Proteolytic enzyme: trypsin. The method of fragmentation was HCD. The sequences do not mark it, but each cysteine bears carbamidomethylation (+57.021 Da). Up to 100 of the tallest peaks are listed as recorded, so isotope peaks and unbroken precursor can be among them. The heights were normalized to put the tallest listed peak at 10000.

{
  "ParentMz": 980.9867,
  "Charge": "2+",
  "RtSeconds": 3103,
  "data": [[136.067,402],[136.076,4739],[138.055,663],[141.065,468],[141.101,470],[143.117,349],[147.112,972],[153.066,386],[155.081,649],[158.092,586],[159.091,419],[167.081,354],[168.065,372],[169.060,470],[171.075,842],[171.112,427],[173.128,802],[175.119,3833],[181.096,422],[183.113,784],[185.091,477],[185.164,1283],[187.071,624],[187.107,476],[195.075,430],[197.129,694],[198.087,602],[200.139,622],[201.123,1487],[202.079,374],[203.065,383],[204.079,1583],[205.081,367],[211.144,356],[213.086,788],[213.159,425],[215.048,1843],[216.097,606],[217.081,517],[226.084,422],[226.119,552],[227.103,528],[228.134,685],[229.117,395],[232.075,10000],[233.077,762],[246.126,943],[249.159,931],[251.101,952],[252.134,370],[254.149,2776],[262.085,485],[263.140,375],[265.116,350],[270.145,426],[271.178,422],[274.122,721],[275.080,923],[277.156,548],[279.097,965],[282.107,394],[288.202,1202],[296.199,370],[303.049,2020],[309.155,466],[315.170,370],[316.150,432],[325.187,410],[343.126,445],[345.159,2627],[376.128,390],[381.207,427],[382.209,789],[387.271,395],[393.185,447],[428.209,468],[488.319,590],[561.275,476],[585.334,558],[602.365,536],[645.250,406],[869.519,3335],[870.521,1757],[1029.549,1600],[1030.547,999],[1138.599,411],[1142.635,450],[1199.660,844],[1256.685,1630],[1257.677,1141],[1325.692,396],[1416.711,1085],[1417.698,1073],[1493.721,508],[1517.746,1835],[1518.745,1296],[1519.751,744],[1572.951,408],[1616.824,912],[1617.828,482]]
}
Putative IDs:
* ACIVTCGGLCPGLNTVIR (80%)
* ACIVTCGGLCPGINTVIR (10%)
Observed mass: 1959.959 Da
Annotated peaks (top candidate): 158.092: y1-NH3; 175.119: y1; 204.079: a2; 205.081: a2 M+1; 228.134: int. GGL; 232.075: b2; 233.077: b2 M+1; 271.178: y2-NH3; 275.080: int. CGG; 288.202: y2; 345.159: b3; 376.128: int. TCGG; 382.209: int. PGLN; 387.271: y3; 488.319: y4; 585.334: y5-NH3; 602.365: y5; 869.519: y8; 870.521: y8 M+1; 1029.549: y9; 1030.547: y9 M+1; 1142.635: y10; 1199.660: y11; 1256.685: y12; 1416.711: y13; 1517.746: y14; 1518.745: y14 M+1; 1519.751: y14 M+2; 1616.824: y15; 1617.828: y15 M+1